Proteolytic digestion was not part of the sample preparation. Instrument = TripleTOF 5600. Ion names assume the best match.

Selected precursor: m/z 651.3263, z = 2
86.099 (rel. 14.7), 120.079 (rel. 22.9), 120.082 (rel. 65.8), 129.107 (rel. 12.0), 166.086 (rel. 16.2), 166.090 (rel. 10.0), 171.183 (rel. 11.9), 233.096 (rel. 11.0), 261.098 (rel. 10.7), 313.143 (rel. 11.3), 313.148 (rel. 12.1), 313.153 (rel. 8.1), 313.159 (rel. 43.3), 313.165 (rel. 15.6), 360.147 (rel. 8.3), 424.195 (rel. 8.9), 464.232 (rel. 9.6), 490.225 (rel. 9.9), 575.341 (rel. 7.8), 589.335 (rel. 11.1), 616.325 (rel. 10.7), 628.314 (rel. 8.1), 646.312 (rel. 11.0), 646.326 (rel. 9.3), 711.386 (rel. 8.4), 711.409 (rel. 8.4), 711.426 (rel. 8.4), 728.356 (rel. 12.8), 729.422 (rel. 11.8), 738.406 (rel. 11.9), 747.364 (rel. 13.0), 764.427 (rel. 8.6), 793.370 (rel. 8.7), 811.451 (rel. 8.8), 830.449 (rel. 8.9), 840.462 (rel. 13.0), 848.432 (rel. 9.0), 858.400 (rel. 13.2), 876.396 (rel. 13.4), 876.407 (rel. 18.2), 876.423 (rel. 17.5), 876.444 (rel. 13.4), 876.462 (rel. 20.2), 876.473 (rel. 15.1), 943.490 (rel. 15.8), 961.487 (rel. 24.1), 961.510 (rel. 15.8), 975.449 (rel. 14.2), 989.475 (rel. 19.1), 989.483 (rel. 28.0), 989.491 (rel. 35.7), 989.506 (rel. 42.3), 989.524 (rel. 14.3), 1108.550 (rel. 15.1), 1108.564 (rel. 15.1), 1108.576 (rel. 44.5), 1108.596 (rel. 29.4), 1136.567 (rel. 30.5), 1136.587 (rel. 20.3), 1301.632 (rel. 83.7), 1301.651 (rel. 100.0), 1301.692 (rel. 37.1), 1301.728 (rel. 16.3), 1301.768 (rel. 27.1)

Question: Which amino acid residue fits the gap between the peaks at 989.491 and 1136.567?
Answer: The difference is 147.076, which corresponds to phenylalanine (F), residue mass 147.068.

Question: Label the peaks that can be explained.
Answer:
ion	m/z
immonium L/I	86.099
immonium F	120.082
y1	166.086
a2	233.096
y2	313.153
b5-H2O	628.314
b5	646.326
b6	747.364
b7-H2O	858.400
b7	876.407
a8	961.510
b8	989.491
a9	1108.564
b9	1136.567
precursor	1301.632

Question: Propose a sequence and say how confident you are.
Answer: MEKKETEIFF (confidence 0.99)

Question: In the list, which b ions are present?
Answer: b5, b6, b7, b8 and b9.

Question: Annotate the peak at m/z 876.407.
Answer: At m/z 876.407: b7, corresponding to the first 7 residues (MEKKETE), charge 1+.